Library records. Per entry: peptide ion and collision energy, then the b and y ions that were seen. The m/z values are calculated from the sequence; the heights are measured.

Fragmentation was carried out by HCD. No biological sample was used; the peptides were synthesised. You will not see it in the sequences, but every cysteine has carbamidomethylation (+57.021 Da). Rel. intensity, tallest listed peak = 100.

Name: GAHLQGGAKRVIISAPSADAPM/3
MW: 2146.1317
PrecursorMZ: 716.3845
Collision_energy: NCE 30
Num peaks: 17
150.058 1 y1
247.111 100 y2
266.125 11 b3
318.148 5 y3
379.209 7 b4
507.267 5 b5
564.289 1 b6
594.852 2 b12++
651.394 3 b13++
692.347 1 b8
694.910 3 b14++
730.428 13 b15++
822.471 3 b17++
857.989 3 b18++
915.503 26 b19++
951.021 32 b20++
1459.849 2 b15

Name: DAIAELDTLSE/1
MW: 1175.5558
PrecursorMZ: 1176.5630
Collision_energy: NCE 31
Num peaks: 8
187.071 11 b2
235.092 7 y2
300.155 69 b3
371.193 57 b4
500.235 100 b5
613.319 32 b6
728.346 10 b7
829.394 22 b8

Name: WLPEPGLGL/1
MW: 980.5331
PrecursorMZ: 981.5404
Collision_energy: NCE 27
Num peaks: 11
300.171 5 b2
302.207 1 y3
397.223 1 b3
456.282 100 y5
526.266 2 b4
585.324 1 y6
680.340 2 b6
682.377 60 y7
793.424 6 b7
795.461 3 y8
850.446 3 b8

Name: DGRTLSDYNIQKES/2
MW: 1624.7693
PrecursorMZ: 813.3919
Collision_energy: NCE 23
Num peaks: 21
235.092 2 y2
329.157 2 b3
363.187 24 y3
491.246 12 y4
511.731 5 b9++
543.289 3 b5
568.273 6 b10++
604.330 3 y5
630.321 3 b6
632.302 3 b11++
696.349 7 b12++
718.373 3 y6
745.348 20 b7
755.878 39 y13++
760.871 100 b13++
881.436 14 y7
908.411 5 b8
1022.454 9 b9
1083.495 1 y9
1135.538 18 b10
1263.596 22 b11

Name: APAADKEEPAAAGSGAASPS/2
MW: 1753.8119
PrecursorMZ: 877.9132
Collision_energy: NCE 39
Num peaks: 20
169.097 21 b2
203.103 100 y2
240.134 26 b3
290.135 16 y3
311.171 13 b4
426.198 11 b5
490.738 7 b10++
526.256 12 b11++
554.293 6 b6
561.775 5 b12++
590.286 3 b13++
633.802 1 b14++
662.312 2 b15++
665.318 7 y15++
683.336 7 b7
812.378 15 b8
909.431 3 b9
980.468 5 b10
1051.505 7 b11
1122.543 4 b12

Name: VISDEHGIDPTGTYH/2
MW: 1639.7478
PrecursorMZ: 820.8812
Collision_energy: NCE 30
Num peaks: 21
156.077 100 y1
213.160 21 b2
319.140 36 y2
415.219 8 b4
477.209 14 y4
549.254 10 y10++
613.775 22 y11++
675.310 98 y6
681.320 27 b6
714.805 49 y13++
738.342 29 b7
771.347 13 y14++
790.337 22 y7
851.426 26 b8
903.421 7 y8
960.442 28 y9
966.453 73 b9
1097.501 17 y10
1322.622 10 b13
1428.603 8 y13
1485.686 10 b14